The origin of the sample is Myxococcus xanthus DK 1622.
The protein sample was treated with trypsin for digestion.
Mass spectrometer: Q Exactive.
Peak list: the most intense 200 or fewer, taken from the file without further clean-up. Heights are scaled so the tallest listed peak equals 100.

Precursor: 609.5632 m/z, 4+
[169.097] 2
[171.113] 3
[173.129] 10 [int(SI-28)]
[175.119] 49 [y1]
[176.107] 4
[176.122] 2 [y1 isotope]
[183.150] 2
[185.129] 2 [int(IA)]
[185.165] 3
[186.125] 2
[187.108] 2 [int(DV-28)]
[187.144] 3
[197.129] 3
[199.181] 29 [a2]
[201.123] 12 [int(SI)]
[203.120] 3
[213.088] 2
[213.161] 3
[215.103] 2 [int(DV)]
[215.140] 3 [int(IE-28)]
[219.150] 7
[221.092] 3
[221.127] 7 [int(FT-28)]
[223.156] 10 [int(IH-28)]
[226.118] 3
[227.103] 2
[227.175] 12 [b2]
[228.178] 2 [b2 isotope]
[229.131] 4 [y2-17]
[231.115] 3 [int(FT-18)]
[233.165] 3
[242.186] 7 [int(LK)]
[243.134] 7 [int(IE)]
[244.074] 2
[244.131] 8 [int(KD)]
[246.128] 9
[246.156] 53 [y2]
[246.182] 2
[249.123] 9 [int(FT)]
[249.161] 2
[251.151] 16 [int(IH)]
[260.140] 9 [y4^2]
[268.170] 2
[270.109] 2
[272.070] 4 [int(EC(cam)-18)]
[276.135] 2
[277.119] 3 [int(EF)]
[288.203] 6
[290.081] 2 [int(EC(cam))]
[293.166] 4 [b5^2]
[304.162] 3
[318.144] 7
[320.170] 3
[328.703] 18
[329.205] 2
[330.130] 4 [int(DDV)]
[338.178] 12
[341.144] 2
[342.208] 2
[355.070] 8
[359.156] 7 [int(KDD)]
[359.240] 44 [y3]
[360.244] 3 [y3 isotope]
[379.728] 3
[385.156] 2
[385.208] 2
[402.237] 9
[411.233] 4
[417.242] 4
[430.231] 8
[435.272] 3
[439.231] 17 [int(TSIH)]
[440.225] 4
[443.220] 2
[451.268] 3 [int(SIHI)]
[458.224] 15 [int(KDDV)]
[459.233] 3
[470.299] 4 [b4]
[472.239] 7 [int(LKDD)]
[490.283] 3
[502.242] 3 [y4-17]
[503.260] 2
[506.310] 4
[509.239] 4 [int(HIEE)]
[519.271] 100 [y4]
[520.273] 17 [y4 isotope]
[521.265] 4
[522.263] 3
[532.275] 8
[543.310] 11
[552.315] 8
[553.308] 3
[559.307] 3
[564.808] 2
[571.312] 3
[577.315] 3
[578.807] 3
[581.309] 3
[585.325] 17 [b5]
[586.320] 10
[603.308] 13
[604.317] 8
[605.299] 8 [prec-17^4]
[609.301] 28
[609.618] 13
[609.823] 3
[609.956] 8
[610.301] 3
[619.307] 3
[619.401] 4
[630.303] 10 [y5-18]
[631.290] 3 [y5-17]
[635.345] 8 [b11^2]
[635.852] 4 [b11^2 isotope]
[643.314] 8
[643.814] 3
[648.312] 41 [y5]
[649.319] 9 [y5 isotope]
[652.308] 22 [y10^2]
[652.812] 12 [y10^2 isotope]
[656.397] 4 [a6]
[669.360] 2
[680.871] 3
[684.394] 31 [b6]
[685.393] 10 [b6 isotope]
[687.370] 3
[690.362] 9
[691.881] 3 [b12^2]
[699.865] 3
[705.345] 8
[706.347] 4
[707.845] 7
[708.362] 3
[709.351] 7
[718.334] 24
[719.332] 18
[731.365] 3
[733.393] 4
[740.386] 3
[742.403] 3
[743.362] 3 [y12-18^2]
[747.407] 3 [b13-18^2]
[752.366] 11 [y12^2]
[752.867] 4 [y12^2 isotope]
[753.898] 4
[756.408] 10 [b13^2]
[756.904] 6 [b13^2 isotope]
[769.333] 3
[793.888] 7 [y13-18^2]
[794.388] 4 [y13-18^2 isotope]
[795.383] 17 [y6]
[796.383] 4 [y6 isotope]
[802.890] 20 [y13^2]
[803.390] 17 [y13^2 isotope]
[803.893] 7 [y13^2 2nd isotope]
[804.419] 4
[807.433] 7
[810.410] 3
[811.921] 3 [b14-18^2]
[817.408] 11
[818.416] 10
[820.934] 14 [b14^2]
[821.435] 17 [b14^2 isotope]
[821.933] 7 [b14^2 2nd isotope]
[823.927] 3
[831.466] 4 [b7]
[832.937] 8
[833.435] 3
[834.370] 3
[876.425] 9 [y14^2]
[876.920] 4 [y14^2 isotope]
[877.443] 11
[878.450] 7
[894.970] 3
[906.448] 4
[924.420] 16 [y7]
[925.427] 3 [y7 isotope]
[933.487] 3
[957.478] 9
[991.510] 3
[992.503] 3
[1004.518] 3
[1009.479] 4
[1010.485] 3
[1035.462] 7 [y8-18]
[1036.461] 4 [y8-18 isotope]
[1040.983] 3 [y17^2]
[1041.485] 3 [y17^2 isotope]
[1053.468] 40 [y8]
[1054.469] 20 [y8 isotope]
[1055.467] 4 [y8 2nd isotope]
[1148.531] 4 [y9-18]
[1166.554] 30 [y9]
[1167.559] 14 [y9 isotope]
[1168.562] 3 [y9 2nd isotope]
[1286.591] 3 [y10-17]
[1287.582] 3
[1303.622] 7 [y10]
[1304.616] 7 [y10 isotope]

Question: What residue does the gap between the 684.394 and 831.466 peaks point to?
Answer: The gap amounts to 147.072; the matching residue is phenylalanine (F) at residue mass 147.068.

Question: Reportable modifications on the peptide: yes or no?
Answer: Yes. To be listed: carbamidomethylation on C17.

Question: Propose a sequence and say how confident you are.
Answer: ILKDDVFTSIHIEEFEC(cam)IAR [99%]

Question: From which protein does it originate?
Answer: DNA-directed RNA polymerase subunit beta (rpoB, Q1D7U3), residues 845 to 864.

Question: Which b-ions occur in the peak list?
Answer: b2, b4, b5, b6, b7, b11, b12, b13 and b14.

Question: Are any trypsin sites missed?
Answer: 1 (after K3).

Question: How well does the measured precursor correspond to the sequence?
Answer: The m/z should be 609.5623 in theory, so the error is +1.4 ppm.